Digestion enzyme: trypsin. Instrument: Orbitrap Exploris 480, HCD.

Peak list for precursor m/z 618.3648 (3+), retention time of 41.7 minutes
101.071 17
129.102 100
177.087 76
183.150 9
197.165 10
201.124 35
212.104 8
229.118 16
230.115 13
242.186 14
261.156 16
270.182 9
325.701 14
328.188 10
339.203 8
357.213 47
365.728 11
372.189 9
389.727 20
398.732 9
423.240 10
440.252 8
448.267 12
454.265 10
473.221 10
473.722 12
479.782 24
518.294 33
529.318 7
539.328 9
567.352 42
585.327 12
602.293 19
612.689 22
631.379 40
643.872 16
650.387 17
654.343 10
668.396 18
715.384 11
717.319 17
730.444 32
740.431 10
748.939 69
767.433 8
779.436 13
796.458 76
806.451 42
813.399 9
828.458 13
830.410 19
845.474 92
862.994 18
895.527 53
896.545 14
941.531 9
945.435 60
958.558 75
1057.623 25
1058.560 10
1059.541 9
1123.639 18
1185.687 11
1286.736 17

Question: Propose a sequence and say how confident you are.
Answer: KIDPITQVLDVIKENK 99%

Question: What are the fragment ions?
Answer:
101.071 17 imm. Q
129.102 100 y1-H2O
177.087 76 unassigned
183.150 9 unassigned
197.165 10 unassigned
201.124 35 unassigned
212.104 8 int(TQ-H2O)
229.118 16 unassigned
230.115 13 int(TQ)
242.186 14 b2
261.156 16 y2
270.182 9 unassigned
325.701 14 b6-H2O 2+
328.188 10 int(VLD)
339.203 8 b3-H2O
357.213 47 b3
365.728 11 y6 2+
372.189 9 y3-H2O
389.727 20 b7-H2O 2+
398.732 9 b7 2+
423.240 10 y7 2+
440.252 8 int(PITQ)
448.267 12 b8 2+
454.265 10 b4
473.221 10 unassigned
473.722 12 unassigned
479.782 24 y8 2+
518.294 33 y4
529.318 7 y9 2+
539.328 9 unassigned
567.352 42 b5
585.327 12 unassigned
602.293 19 unassigned
612.689 22 parent-NH3 3+
631.379 40 y5
643.872 16 y11 2+
650.387 17 b6-H2O
654.343 10 unassigned
668.396 18 b6
715.384 11 unassigned
717.319 17 unassigned
730.444 32 y6
740.431 10 y13-NH3 2+
748.939 69 y13 2+
767.433 8 unassigned
779.436 13 b7-NH3
796.458 76 b7
806.451 42 y14 2+
813.399 9 unassigned
828.458 13 unassigned
830.410 19 unassigned
845.474 92 y7
862.994 18 y15 2+
895.527 53 b8
896.545 14 unassigned
941.531 9 y8-NH3
945.435 60 unassigned
958.558 75 y8
1057.623 25 y9
1058.560 10 unassigned
1059.541 9 unassigned
1123.639 18 b10
1185.687 11 y10
1286.736 17 y11
Likely interfering peptide: DLKNMLDDLSA/2 at m/z 617.81, with 177.087 is y2, 229.118 is b2, 602.293 is b5, 715.384 is b6, 830.410 is b7, 945.435 is b8